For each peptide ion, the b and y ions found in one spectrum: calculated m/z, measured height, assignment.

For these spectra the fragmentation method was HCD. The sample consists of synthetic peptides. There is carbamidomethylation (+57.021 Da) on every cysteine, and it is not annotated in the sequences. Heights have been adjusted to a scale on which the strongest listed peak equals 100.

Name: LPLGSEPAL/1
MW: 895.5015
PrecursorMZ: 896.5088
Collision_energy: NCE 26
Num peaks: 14
203.139 3 y2
211.144 5 b2
300.192 29 y3
324.228 3 b3
381.250 6 b4
429.234 5 y4
468.282 7 b5
516.266 1 y5
573.288 5 y6
597.324 100 b6
686.372 4 y7
694.377 4 b7
765.414 18 b8
783.425 18 y8

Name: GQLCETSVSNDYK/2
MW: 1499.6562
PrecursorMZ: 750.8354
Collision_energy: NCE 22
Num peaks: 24
147.113 10 y1
186.087 99 b2
299.171 54 b3
310.176 25 y2
425.203 10 y3
459.202 20 b4
539.246 17 y4
588.245 16 b5
601.753 21 y10²⁺
626.278 82 y5
658.295 98 y11²⁺
689.292 16 b6
722.325 5 y12²⁺
725.346 26 y6
776.324 8 b7
812.378 52 y7
875.393 18 b8
913.426 67 y8
962.425 5 b9
1042.469 62 y9
1191.495 12 b11
1202.499 100 y10
1315.583 56 y11
1354.558 5 b12

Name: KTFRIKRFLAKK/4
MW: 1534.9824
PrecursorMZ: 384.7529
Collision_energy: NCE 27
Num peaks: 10
147.113 10 y1
275.208 1 y2
346.245 1 y3
421.268 3 b10³⁺
436.287 8 y10³⁺
463.966 44 b11³⁺
469.970 100 y11³⁺
502.342 1 y8²⁺
631.398 38 b10²⁺
646.404 1 b5

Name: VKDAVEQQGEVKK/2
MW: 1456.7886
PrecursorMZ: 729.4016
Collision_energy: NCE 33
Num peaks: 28
147.113 21 y1
228.171 42 b2
275.208 25 y2
343.198 26 b3
374.276 16 y3
414.235 22 b4
473.254 3 y8²⁺
503.319 2 y4
513.303 17 b5
542.767 2 b10²⁺
558.306 6 y10²⁺
560.340 21 y5
615.820 28 y11²⁺
642.346 9 b6
656.349 3 b12²⁺
679.867 54 y12²⁺
688.399 15 y6
770.404 8 b7
816.457 25 y7
898.463 7 b8
945.500 75 y8
1044.568 36 y9
1084.527 19 b10
1115.605 34 y10
1183.595 22 b11
1230.632 100 y11
1311.690 5 b12
1358.727 3 y12

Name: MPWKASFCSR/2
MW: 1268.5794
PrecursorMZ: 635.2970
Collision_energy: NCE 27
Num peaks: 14
175.119 15 y1
229.101 13 b2
415.180 27 b3
428.211 10 y7²⁺
521.250 48 y8²⁺
543.275 14 b4
569.250 8 y4
569.777 100 y9²⁺
614.312 19 b5
656.282 26 y5
727.319 90 y6
855.414 51 y7
1041.493 46 y8
1138.546 11 y9

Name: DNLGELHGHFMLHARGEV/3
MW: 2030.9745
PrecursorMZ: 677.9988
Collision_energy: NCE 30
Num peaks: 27
118.086 9 y1
230.077 94 b2
334.677 11 y6²⁺
343.161 13 b3
391.219 5 y7²⁺
400.183 4 b4
460.251 4 y4
487.228 8 b9²⁺
530.274 9 y9²⁺
531.289 17 y5
560.762 11 b10²⁺
598.803 10 y10²⁺
626.282 5 b11²⁺
627.314 22 y11²⁺
642.309 12 b6
668.347 40 y6
695.844 52 y12²⁺
752.385 27 y13²⁺
781.432 20 y7
786.872 7 b14²⁺
816.907 13 y14²⁺
845.418 100 y15²⁺
901.960 32 y16²⁺
912.472 19 y8
1059.540 15 y9
1196.599 9 y10
1253.621 9 y11

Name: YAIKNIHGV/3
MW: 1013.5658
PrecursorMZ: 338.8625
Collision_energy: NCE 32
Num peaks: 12
118.086 11 y1
175.108 16 y2
235.108 10 b2
312.167 100 y3
334.198 21 y6²⁺
390.740 10 y7²⁺
425.251 14 y4
426.259 10 y8²⁺
539.294 34 y5
590.330 3 b5
667.389 64 y6
780.473 3 y7

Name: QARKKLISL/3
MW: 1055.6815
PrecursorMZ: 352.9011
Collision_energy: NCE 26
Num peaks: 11
132.102 100 y1
219.134 55 y2
306.701 4 b5²⁺
332.218 21 y3
363.243 12 b6²⁺
419.785 27 b7²⁺
463.301 79 b8²⁺
464.819 19 y8²⁺
484.299 6 b4
612.394 4 b5
725.478 7 b6

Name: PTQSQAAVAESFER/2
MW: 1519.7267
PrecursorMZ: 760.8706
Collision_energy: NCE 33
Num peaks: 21
175.119 27 y1
199.108 24 b2
304.162 3 y2
327.166 29 b3
414.198 15 b4
451.230 7 y3
538.262 33 y4
542.257 13 b5
613.294 10 b6
667.305 23 y5
684.331 10 b7
712.344 3 y13²⁺
738.342 74 y6
783.400 6 b8
837.410 63 y7
908.447 89 y8
979.484 100 y9
1107.543 38 y10
1194.575 84 y11
1322.634 29 y12
1423.681 18 y13

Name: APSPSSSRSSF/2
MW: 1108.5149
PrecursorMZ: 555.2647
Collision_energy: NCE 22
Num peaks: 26
166.086 3 y1
169.097 35 b2
253.118 2 y2
256.129 65 b3
340.150 1 y3
353.182 3 b4
379.177 2 y7²⁺
385.693 1 b8²⁺
427.704 66 y8²⁺
429.209 1 b9²⁺
440.214 3 b5
471.220 89 y9²⁺
472.725 13 b10²⁺
496.251 1 y4
519.746 100 y10²⁺
527.246 2 b6
583.283 4 y5
614.278 1 b7
670.315 6 y6
757.348 9 y7
770.379 1 b8
854.400 68 y8
857.411 1 b9
941.432 48 y9
944.443 1 b10
1038.485 2 y10

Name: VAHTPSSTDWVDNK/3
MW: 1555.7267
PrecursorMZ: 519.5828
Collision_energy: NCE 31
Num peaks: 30
147.113 12 y1
171.113 5 b2
238.129 1 y4²⁺
253.640 2 b5²⁺
261.156 74 y2
297.156 7 b6²⁺
308.172 23 b3
331.169 11 y5²⁺
340.672 3 b7²⁺
376.183 70 y3
388.682 2 y6²⁺
409.219 64 b4
439.206 3 y7²⁺
448.709 8 b9²⁺
475.251 100 y4
506.272 3 b5
541.749 2 b10²⁺
593.304 22 b6
625.288 1 y11²⁺
661.330 81 y5
680.336 14 b7
729.336 1 y13²⁺
776.357 58 y6
781.384 5 b8
877.405 11 y7
896.411 36 b9
964.437 4 y8
1051.469 2 y9
1082.490 5 b10
1148.522 1 y10

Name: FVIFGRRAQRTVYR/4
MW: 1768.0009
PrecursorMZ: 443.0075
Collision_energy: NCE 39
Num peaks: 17
175.119 100 y1
247.144 15 b2
269.653 2 y4²⁺
338.182 12 y2
347.703 2 y5²⁺
402.571 2 y9³⁺
411.733 4 y6²⁺
421.578 4 y10³⁺
437.251 12 y3
447.251 12 y7²⁺
470.601 20 y11³⁺
474.282 7 b8²⁺
508.295 67 y12³⁺
525.302 5 y8²⁺
538.298 26 y4
538.312 26 b9²⁺
541.318 48 y13³⁺

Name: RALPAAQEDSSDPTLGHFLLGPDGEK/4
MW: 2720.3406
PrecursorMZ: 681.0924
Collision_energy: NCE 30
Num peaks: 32
147.113 10 y1
219.645 5 b4²⁺
290.682 21 b6²⁺
333.177 16 y3
341.230 38 b3
354.711 3 b7²⁺
419.233 6 b8²⁺
494.265 6 y14³⁺
509.319 100 b5
545.257 10 y5
556.790 5 y10²⁺
580.357 70 b6
585.301 2 y11²⁺
602.278 28 y6
692.367 6 y13²⁺
708.415 34 b7
715.362 15 y7
740.893 75 y14²⁺
798.407 12 y15²⁺
828.446 14 y8
837.458 9 b8
841.923 15 y16²⁺
885.439 17 y17²⁺
942.952 24 y18²⁺
952.485 6 b9
975.515 12 y9
1007.474 18 y19²⁺
1112.573 7 y10
1169.595 17 y11
1241.576 2 b12
1282.679 3 y12
1480.779 5 y14

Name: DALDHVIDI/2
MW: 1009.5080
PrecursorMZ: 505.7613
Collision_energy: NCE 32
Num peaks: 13
132.102 69 y1
187.071 35 b2
247.129 71 y2
276.624 1 b5²⁺
300.155 3 b3
415.182 3 b4
552.241 79 b5
596.340 3 y5
651.310 100 b6
711.367 6 y6
764.394 35 b7
824.451 10 y7
879.421 51 b8